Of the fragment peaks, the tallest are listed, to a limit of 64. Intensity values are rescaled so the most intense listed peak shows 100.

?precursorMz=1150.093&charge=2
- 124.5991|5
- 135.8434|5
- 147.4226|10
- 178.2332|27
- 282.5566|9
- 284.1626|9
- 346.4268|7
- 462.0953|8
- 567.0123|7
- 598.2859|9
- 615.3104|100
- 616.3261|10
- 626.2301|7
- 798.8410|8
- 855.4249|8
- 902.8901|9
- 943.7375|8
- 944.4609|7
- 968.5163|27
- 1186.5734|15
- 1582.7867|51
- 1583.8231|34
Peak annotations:
615.3104 → y5
944.4609 → y8
1186.5734 → y10
1582.7867 → y14
598.2859 → y5-17
284.1626 → b3-18
Sequence: STINTSLPVSINQSEIPQENK
Probability: 0.60
Precursor neutral mass: 2298.171 Da

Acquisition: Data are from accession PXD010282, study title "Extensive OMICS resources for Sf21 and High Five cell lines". The study covers Spodoptera frugiperda and Trichoplusia ni. The proteins had been digested by trypsin. The peak lists were processed by MaxQuant, which moves fragments of known charge to their 1+ m/z.